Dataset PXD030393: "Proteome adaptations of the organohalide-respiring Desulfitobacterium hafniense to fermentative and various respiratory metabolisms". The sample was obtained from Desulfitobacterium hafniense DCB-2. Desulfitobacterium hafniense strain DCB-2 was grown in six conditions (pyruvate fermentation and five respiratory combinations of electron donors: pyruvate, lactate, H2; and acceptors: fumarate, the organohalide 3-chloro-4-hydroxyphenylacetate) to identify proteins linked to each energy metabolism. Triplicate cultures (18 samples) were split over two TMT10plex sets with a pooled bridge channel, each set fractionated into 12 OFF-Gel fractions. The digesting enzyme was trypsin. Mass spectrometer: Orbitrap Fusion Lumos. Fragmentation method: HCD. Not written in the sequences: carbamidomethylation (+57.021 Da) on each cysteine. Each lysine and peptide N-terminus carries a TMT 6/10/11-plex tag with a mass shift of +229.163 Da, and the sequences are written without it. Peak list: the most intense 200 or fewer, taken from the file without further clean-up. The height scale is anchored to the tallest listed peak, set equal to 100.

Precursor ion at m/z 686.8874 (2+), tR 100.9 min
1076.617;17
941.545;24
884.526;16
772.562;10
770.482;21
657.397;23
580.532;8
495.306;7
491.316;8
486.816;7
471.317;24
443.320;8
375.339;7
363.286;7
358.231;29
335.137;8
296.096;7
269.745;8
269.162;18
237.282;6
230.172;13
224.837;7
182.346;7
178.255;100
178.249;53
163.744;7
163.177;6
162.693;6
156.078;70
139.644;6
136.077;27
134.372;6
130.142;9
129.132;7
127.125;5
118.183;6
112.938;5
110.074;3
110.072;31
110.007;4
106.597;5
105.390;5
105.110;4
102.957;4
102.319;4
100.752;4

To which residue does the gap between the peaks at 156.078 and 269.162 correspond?
Here the gap is 113.084, a match for leucine or isoleucine (L/I) with its residue mass of 113.084.

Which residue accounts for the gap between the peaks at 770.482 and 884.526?
The gap is 114.044, which matches asparagine (N), residue mass 114.043.

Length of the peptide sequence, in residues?
The peptide is 9 residues long.

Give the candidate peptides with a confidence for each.
QLWLNGYLH (0.99)

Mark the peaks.
156.078 y1+, 110.072 immonium H, 358.231 b1+, 136.077 immonium Y, 941.545 b6+, 471.317 b2+, 657.397 b3+, 770.482 b4+, 269.162 y2+, 884.526 b5+, 230.172 whole tag, 130.142 reporter ion, 443.320 a2+, 335.137 int NGY, 129.132 reporter ion, 127.125 reporter ion